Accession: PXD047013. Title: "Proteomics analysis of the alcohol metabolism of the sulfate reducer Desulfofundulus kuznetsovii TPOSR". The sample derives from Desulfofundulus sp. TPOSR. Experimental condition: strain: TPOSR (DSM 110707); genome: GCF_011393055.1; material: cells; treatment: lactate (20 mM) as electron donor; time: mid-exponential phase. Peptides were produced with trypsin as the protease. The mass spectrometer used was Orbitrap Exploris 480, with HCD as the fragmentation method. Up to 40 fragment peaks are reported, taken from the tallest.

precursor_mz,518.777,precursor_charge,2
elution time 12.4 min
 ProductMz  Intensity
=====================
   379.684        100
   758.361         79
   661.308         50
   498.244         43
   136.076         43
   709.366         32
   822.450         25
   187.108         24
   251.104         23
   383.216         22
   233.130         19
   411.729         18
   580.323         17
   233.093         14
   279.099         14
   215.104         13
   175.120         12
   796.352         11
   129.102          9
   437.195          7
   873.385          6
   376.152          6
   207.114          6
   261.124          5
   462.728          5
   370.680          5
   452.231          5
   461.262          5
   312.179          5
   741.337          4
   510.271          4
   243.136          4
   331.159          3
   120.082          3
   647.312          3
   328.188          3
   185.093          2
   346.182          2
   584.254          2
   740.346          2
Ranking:
* DVIEKNYR, probability 99%
Calculated mass: 1035.5349 Da
Explained intensity: 30%
Order not shown by the fragments: N6-Y7
Peak identities:
136.076	imm. Y
175.120	y1
187.108	a2
215.104	b2
328.188	b3
346.182	y5-H2O++
411.729	y6++
452.231	y3
461.262	y7++
580.323	y4
709.366	y5
822.450	y6